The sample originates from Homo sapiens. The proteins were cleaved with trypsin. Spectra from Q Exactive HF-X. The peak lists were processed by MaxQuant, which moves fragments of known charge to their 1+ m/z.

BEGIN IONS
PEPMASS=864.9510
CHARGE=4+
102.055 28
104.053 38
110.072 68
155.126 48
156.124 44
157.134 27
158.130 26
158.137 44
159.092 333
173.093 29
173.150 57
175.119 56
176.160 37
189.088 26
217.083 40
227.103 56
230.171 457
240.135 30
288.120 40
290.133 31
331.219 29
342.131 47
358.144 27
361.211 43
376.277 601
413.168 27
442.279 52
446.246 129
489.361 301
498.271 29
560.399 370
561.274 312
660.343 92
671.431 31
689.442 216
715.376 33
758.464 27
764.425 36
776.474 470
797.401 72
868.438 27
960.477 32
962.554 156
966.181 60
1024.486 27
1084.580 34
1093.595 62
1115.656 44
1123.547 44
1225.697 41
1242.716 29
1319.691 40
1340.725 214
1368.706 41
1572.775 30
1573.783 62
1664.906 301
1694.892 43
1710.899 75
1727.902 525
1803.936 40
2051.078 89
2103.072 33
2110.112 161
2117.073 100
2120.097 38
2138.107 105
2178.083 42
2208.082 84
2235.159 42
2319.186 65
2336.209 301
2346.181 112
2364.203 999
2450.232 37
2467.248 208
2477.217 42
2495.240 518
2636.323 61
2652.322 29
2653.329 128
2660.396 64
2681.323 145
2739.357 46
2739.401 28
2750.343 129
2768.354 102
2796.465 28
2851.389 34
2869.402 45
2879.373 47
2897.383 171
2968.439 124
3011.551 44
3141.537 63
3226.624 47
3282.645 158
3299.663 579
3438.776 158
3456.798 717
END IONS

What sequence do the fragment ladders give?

The precursor sits at m/z 864.9510 with charge 4+, so the neutral mass is 3455.775 Da.

With water plus a proton (19.018) as the starting point, the y ladder from the C-terminus reads:
y1 376.277: +357.259 = K(+229.16)
y2 489.361: +113.084 = L/I
y3 560.399: +71.038 = A
y4 689.442: +129.043 = E
y5 776.474: +87.032 = S
y6 962.554: +186.080 = W
y7 1093.595: +131.041 = M
y9 1319.691: +226.096 = tentatively E + P, order unknown
y? 2117.073: +797.382 = a gap that this step does not resolve
y? 2660.396: +543.323 = tentatively K(+229.16) + W, order unknown
y? 3011.551: +351.155 = a gap that this step does not resolve
Last y ion to MH+: 445.23 = tentatively D + T, or E + S, after taking off the terminal +229.16, order unknown

b series, N-terminal end first, starting from the mass of a proton (1.007):
b1 331.219: +330.212 = T with the terminal +229.16
b2 446.246: +115.027 = D
b3 561.274: +115.028 = D
b4 660.343: +99.069 = V
b5 797.401: +137.058 = H
b6 868.438: +71.037 = A
b7 1225.697: +357.259 = K(+229.16)
b8 1340.725: +115.028 = D
b? 2051.078: +710.353 = a gap that this step does not resolve
b? 2138.107: +87.029 = S
b? 2235.159: +97.052 = P
b? 2364.203: +129.044 = E
b? 2495.240: +131.037 = M
b? 2681.323: +186.083 = W
b? 2768.354: +87.031 = S
b? 2897.383: +129.029 = E
b? 2968.439: +71.056 = A
Difference between MH+ less water and the last b ion: 470.33 = tentatively K(+229.16) + L/I, order unknown

From these steps alone: (tmt)-TDDVHAK(tmt)D<gap 710.353>SPEMWSEALK(tmt). L stands for leucine or isoleucine, which have the same mass.

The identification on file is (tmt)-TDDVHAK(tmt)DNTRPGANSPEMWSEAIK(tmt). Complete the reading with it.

710.353: NTRPGAN, 710.346 by calculation
Its calculated mass is 3455.771 Da, and the precursor gives 3455.775.

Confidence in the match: 0.99
Interpreted peaks: 376.28 is y1 | 489.36 is y2 | 560.40 is y3 | 689.44 is y4 | 776.47 is y5 | 962.55 is y6 | 1093.60 is y7 | 1319.69 is y9 | 2117.07 is y17 | 2660.40 is y20 | 966.18 is y22+++ | 3011.55 is y23 | 331.22 is b1 | 446.25 is b2 | 561.27 is b3 | 660.34 is b4 | 797.40 is b5 | 868.44 is b6 | 1225.70 is b7 | 1340.73 is b8 | 2051.08 is b15 | 2138.11 is b16 | 2235.16 is b17 | 2364.20 is b18 | 2495.24 is b19 | 2681.32 is b20 | 2768.35 is b21 | 2897.38 is b22 | 2968.44 is b23 | 671.43 is y4-H2O | 758.46 is y5-H2O | 1573.78 is y12-H2O | 1694.89 is b11-NH3 | 2120.10 is b16-H2O | 2346.18 is b18-H2O | 2477.22 is b19-H2O | 2750.34 is b21-H2O | 2879.37 is b22-H2O | 2110.11 is a16 | 2336.21 is a18 | 2467.25 is a19 | 2653.33 is a20 | 2869.40 is a22 | 3456.80 is precursor | 189.09 is internal SE-CO | 217.08 is internal SE | 227.10 is internal PE | 288.12 is internal SEA | 358.14 is internal PEM | 102.06 is imm(E) | 104.05 is imm(M) | 110.07 is imm(H) | 159.09 is imm(W) | 230.17 is whole tag